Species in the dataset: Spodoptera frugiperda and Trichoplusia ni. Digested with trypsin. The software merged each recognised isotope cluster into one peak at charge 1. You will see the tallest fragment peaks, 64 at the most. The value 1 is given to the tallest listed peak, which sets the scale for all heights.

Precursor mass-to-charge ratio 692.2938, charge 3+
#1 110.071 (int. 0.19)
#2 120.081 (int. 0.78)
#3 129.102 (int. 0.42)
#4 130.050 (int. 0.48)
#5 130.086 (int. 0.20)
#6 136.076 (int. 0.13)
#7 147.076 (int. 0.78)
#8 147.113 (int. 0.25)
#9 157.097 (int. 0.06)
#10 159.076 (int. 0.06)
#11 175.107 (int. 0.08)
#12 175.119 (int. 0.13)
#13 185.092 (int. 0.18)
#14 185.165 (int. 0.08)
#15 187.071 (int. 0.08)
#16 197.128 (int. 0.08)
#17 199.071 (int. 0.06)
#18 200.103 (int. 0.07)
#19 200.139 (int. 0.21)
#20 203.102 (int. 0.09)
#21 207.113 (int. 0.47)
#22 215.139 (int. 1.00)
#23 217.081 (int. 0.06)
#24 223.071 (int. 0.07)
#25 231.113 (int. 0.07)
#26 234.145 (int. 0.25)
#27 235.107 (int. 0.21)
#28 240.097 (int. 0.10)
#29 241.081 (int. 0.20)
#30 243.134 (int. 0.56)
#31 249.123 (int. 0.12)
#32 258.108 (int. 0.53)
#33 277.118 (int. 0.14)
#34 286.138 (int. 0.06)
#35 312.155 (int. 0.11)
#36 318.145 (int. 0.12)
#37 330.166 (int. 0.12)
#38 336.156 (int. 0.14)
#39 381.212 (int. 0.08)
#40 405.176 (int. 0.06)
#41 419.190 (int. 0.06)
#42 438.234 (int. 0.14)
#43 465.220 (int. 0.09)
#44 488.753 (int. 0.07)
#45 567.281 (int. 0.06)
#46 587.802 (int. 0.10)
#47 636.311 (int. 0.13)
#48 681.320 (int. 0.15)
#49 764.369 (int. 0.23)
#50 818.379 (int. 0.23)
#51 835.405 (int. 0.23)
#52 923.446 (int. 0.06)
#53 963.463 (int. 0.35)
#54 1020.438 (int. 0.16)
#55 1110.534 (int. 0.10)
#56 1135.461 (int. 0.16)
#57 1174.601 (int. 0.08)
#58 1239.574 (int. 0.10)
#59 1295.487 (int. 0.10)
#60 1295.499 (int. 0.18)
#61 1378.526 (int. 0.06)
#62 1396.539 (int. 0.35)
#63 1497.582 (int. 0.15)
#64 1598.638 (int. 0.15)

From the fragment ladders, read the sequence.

Precursor at m/z 692.2938 and 3+, hence neutral mass 2073.860 Da.

y series, C-terminal end first, starting from the mass of water plus a proton (19.018):
y1 147.113: +128.095 = K
y2 234.145: +87.032 = S
y3 381.212: +147.067 = F
y4 438.234: +57.022 = G
y5 567.281: +129.047 = E
y6 681.320: +114.039 = N
y7 818.379: +137.059 = H
y9 1020.438: +202.059 = maybe A + M, or D + S; order not shown
y10 1135.461: +115.023 = D
y11 1295.499: +160.038 = C(+57.02)
y12 1396.539: +101.040 = T
y13 1497.582: +101.043 = T
y14 1598.638: +101.056 = T
From the final y ion to the whole peptide (MH+): 476.23 = a gap of unknown composition

b ions: N-terminus first, starting mass one proton (1.007):
b2 243.134: +242.127 = maybe E + L/I, or K + N; order not shown
b3 330.166: +87.032 = S

b 330.166 plus y 1598.638 differs from the neutral mass plus two protons by 147.07 = F

Together the steps give {242.127}SFTTTC(cam)D{202.059}HNEGFSK, with each open stretch written as its mass.

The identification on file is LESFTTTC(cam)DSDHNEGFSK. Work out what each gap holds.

The gap of 242.127 is LE, calculated 242.127.
The gap of 202.059 is SD, calculated 202.059.
Its calculated mass is 2073.859 Da, and the precursor gives 2073.860.

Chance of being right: 0.99
Labelled peaks: Imm-H 110.071 | Imm-F 120.081 | y1-H2O+ 129.102 | y1-NH3+ 130.086 | y1+ 147.113 | int EG-CO 159.076 | int TT-CO 175.107 | int TT-H2O 185.092 | int EG 187.071 | int ES-H2O 199.071 | int TT 203.102 | int SF-CO 207.113 | a2+ 215.139 | int ES 217.081 | int FT-H2O 231.113 | y2+ 234.145 | int SF 235.107 | b2+ 243.134 | int FT 249.123 | b3-H2O+ 312.155 | int SFT-H2O 318.145 | b3+ 330.166 | int SFT 336.156 | y3+ 381.212 | y4+ 438.234 | y5+ 567.281 | y6+ 681.320 | y7+ 818.379 | y9+ 1020.438 | y10+ 1135.461 | y11+ 1295.499 | y12-H2O+ 1378.526 | y12+ 1396.539 | y13+ 1497.582 | y14+ 1598.638